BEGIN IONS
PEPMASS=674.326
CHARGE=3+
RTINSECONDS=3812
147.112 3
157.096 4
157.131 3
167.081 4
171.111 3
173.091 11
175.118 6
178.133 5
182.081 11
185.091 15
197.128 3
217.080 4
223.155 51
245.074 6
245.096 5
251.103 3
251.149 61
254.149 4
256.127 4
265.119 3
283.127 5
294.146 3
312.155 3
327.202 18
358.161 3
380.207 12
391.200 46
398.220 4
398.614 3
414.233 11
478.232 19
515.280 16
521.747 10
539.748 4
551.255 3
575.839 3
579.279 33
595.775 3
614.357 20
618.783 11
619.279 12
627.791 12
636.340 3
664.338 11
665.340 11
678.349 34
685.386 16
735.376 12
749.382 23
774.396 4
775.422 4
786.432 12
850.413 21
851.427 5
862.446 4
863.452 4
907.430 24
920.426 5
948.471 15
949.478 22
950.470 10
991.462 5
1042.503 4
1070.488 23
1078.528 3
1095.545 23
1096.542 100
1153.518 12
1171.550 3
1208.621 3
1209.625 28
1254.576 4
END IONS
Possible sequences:
  ASTGPHLAN(+0.98)GYTTAVTSPM(+15.99)K, confident
Chemical formula: C86H137N23O31S
Calculated mass: 2019.9572 Da
Bonds covered: 12 of 19
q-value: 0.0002
Source protein: Mitotic interactor and substrate of PLK1 (Misp, Q9D279)
Location: 204-223
Residues the ladder does not order: A1-H6, N9-G10
Interpreted peaks:
m/z 147.112: y1+
m/z 157.096: int SP-CO
m/z 167.081: int SP-H2O
m/z 171.111: int AV
m/z 173.091: int TA
m/z 185.091: int SP
m/z 223.155: int HL-CO
m/z 245.096: int PM(+15.99)
m/z 251.149: int HL
m/z 256.127: int TGP
m/z 265.119: int YT
m/z 294.146: y2+
m/z 327.202: y3-CH4SO+
m/z 391.200: y3+
m/z 414.233: y4-CH4SO+
m/z 478.232: y4+
m/z 515.280: y5-CH4SO+
m/z 551.255: b6+
m/z 579.279: y5+
m/z 627.791: b13-H2O++
m/z 636.340: a7+
m/z 664.338: b7+
m/z 678.349: y6+
m/z 685.386: y7-CH4SO+
m/z 735.376: b8+
m/z 749.382: y7+
m/z 786.432: y8-CH4SO+
m/z 907.430: b10+
m/z 1070.488: b11+
m/z 1096.542: y10-H2O+
m/z 1153.518: b12-H2O+
m/z 1254.576: b13-H2O+

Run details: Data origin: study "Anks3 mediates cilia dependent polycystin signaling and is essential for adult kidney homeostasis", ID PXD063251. Organism: Mus musculus. Experimental condition: strain: Pkd1 flox/flox; Pax8rtTA; TetOCre; material: primary kidney cell culture; extract: anti-Anks3 immunoprecipitate, 75 kDa gel band. Proteins were subjected to digestion with trypsin. The instrument in this experiment was Q Exactive Plus.